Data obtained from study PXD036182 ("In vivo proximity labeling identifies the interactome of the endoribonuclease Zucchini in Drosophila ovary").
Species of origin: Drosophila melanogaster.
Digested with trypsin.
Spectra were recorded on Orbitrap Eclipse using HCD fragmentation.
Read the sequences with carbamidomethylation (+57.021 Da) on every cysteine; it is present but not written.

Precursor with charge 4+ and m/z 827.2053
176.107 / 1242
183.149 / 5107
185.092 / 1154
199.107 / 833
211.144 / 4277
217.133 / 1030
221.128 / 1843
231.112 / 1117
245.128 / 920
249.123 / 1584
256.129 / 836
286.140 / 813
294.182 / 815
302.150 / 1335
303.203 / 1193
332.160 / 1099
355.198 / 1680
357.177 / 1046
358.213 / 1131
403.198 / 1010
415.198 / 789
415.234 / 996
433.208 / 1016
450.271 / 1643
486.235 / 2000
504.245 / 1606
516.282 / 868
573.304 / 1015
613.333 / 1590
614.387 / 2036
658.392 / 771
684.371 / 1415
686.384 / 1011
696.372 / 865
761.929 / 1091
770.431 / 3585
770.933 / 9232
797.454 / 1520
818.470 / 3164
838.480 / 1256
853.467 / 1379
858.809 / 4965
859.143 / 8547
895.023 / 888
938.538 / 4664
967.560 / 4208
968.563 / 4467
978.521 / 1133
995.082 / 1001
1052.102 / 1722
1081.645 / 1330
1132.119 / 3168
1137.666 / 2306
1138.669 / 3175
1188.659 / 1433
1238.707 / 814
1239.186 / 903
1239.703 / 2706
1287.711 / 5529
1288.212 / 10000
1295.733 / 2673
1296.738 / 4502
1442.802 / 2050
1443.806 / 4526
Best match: FTTTAPIPTLCNISLMARILINSYPEKIK (90%)
PTMs: only the fixed ones | Calculated monoisotopic mass: 3304.7927 Da | Precursor error: -0.2 ppm | Bond coverage: 12 of 28 | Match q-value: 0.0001 | Protein: Lethal (3) 80Fj, isoform A (l(3)80Fj, Q7PLL6) | Position in protein: 523-551 | Residues the ladder does not order: F1-T2, T3-I7, M16-I21, N22-Y24, P25-K29
Peak identities: 1288.21 [y22^2+i], 859.14 [y22^3+i], 1287.71 [y22^2], 858.81 [y22^3], 938.54 [y16^2], 1132.12 [y19^2], 614.39 [y5], 221.13 [a2], 1052.10 [y18^2], 355.20 [internal PEK], 504.25 [b5-18], 249.12 [b2], 1188.66 [y20^2], 838.48 [y14^2], 978.52 [y8], 231.11 [b2-18], 332.16 [b3-18], 433.21 [b4-18], 403.20 [internal SLMA], 995.08 [y17^2], 1239.19 [y21^2], 895.02 [y15^2]